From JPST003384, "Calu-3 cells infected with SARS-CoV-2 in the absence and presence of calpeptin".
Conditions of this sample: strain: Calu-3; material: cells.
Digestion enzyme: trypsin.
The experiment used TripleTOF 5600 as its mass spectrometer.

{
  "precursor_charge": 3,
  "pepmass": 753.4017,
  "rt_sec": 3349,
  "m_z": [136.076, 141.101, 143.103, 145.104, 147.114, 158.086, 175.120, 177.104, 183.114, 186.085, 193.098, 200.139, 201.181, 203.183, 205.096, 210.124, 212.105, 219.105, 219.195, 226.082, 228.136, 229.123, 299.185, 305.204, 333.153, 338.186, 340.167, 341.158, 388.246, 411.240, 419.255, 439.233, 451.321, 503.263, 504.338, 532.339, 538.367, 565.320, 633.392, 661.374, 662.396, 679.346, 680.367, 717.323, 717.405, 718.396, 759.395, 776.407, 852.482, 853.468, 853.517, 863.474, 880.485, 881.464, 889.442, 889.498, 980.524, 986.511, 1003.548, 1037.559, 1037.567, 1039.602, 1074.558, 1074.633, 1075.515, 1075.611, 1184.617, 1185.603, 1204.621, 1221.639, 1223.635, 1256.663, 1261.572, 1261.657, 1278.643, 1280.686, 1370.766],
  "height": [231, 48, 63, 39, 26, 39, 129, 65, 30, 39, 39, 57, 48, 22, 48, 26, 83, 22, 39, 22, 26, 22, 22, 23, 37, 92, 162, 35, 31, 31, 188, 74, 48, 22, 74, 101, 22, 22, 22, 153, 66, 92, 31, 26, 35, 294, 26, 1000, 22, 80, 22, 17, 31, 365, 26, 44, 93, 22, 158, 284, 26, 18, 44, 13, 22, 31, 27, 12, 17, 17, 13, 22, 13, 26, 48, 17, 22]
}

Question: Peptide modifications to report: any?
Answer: Yes. The peptide carries the following: an iTRAQ 8-plex tag on the N-terminus.

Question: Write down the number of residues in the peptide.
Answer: The peptide is 17 residues long.

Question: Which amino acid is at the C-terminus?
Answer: Arginine (R)

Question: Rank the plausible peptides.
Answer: {"[+304.2054]-NLEGYVGFANLPNQVYR": "99%"}

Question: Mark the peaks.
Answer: 175.120: y1 | 338.186: y2 | 565.320: y4 | 679.346: y5 | 776.407: y6 | 889.498: y7 | 1003.548: y8 | 1074.558: y9 | 1221.639: y10 | 1278.643: y11 | 419.255: b1 | 532.339: b2 | 661.374: b3 | 718.396: b4 | 881.464: b5 | 980.524: b6 | 1037.559: b7 | 1184.617: b8 | 986.511: y8-NH3 | 1204.621: y10-NH3 | 1261.657: y11-NH3 | 504.338: a2 | 633.392: a3 | 853.468: a5 | 177.104: internal-GF-CO | 200.139: internal-NL-CO | 205.096: internal-GF | 228.136: internal-NL | 333.153: internal-FAN | 136.076: imm. Y

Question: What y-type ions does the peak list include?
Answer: y1, y2, y4, y5, y6, y7, y8, y9, y10 and y11.